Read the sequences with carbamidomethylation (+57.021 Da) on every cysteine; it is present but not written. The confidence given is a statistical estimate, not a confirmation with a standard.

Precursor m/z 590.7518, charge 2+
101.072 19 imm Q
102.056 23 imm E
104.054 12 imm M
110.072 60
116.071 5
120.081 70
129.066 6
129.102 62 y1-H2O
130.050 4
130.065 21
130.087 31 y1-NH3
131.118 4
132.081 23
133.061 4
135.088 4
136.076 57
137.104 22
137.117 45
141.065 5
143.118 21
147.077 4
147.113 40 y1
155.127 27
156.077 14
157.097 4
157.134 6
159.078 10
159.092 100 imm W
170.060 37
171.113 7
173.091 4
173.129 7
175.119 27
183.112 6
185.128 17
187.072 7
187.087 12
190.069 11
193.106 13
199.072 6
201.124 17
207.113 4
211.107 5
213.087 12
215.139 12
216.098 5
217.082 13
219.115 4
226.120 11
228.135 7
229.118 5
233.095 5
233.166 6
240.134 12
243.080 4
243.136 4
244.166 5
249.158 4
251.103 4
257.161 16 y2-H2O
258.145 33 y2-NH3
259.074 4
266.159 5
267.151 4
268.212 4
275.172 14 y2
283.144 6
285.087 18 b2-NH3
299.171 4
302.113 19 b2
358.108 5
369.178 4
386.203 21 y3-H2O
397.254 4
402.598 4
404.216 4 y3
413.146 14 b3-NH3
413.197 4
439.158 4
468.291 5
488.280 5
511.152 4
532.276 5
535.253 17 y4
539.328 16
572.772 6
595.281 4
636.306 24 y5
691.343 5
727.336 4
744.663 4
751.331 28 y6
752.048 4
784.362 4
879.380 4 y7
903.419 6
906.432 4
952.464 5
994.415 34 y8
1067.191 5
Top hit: WN[+0.9840]QDTMEQK - 0.99
Share of listed intensity explained: 39%
Cleavages seen: 8 of 8
Organism: Homo sapiens

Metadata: Species: Homo sapiens. Recorded for this sample: material: formalin-fixed paraffin-embedded tumor tissue; clinical group: diffuse large B-cell lymphoma; mixed: patient tumor and super-SILAC cell line standard; extract: tryptic peptides, strong anion exchange fractionation. Proteins were subjected to digestion with trypsin. Fragmentation technique: HCD.